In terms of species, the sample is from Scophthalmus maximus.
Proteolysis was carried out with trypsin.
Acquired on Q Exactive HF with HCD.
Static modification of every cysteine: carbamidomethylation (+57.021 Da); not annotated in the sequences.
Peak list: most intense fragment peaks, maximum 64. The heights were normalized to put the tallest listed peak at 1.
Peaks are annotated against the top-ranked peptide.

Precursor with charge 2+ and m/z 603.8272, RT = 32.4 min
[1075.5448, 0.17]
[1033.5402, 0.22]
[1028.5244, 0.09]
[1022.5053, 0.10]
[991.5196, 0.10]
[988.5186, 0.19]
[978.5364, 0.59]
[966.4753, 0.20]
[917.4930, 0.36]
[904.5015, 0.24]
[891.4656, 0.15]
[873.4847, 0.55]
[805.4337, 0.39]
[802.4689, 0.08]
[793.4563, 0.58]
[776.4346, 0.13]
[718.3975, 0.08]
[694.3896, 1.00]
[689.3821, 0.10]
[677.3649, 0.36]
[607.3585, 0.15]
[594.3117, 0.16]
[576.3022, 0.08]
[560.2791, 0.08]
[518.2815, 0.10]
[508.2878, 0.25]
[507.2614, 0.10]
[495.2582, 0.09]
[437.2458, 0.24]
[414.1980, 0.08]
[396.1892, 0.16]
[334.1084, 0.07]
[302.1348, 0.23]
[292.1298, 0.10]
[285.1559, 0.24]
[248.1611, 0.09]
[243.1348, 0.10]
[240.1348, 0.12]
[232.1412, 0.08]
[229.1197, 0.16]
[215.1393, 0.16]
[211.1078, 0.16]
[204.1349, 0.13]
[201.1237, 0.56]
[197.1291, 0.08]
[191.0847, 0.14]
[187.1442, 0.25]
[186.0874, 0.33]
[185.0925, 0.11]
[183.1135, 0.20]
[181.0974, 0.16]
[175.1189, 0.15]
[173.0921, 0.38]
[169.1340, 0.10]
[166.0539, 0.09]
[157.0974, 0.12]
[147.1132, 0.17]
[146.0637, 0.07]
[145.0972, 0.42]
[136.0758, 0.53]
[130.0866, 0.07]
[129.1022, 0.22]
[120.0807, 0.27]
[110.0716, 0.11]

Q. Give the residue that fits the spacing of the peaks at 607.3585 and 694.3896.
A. Observed difference: 87.0311. Matching residue: serine (S). Residue mass: 87.0320.

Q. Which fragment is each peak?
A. 694.3896 = y6, 978.5364 = y9, 793.4563 = y7, 201.1237 = a2, 136.0758 = Y immonium, 677.3649 = y6-NH3, 508.2878 = y4, 285.1559 = int(VGQ), 211.1078 = b2-H2O, 396.1892 = b4-H2O, 229.1197 = b2, 607.3585 = y5, 175.1189 = y1, 776.4346 = y7-NH3, 495.2582 = b5-H2O, 232.1412 = y2, 414.1980 = b4

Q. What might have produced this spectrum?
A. EVGQVSVYLGR
Assignment confidence: almost certain
Apparently also in the isolation window: MSDPVGLTMAGK (2+), giving 147.1132 = y1, 204.1349 = y2, 334.1084 = b3, 507.2614 = y5, 873.4847 = y9, 988.5186 = y10, 1075.5448 = y11